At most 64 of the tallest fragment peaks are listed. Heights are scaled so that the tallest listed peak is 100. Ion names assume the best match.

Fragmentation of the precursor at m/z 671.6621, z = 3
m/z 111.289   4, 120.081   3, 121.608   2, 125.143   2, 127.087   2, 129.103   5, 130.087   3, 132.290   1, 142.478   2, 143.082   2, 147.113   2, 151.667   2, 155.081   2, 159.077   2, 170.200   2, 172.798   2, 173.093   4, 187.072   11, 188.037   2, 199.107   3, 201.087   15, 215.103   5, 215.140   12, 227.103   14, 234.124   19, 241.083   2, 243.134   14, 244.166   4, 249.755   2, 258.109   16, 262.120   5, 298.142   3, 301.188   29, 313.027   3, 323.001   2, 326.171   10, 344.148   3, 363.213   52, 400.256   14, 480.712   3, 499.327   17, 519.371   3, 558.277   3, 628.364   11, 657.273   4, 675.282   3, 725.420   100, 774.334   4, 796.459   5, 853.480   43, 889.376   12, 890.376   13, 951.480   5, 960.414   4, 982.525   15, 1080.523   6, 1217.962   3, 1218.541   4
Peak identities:
- y1 +K, 147.113
- y2 +P, 244.166
- y3 +G, 301.188
- y4 +V, 400.256
- y5 +V, 499.327
- y6 +E, 628.364
- y7 +P, 725.420
- y7++, 363.213
- y8 +A, 796.459
- y9 +G, 853.480
- y10 +E, 982.525
- b2 +LE, 243.134
- b6, 675.282
- b8 +VD, 889.376
- b9 +A, 960.414
- y1-H2O, 129.103
- y1-NH3, 130.087
- b6-H2O, 657.273
- a2, 215.140
- int GP-CO, 127.087
- int AA, 143.082
- int GP, 155.081
- int DA-CO, 159.077
- int AE-CO, 173.093
- int DA, 187.072
- int PE-CO, 199.107
- int AE, 201.087
- int VD, 215.103
- int PE, 227.103
- int DAA, 258.109
- int APE, 298.142
- int PEV, 326.171
- int EVD, 344.148
- b8 13C, 890.376
Proposed sequence: LESSEEVDAAEGAPEVVGPK
ID confidence: 99%
Could also be: n/a
Modifications: none
Formula: C85H137N21O35
Monoisotopic mass: 2011.9586 Da
Mass error: +2.9 ppm
Matched intensity: 84%
Taxon: Homo sapiens
Precursor neutral mass: 2011.964 Da

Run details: Sample origin: Homo sapiens. Fragment ions were generated by HCD.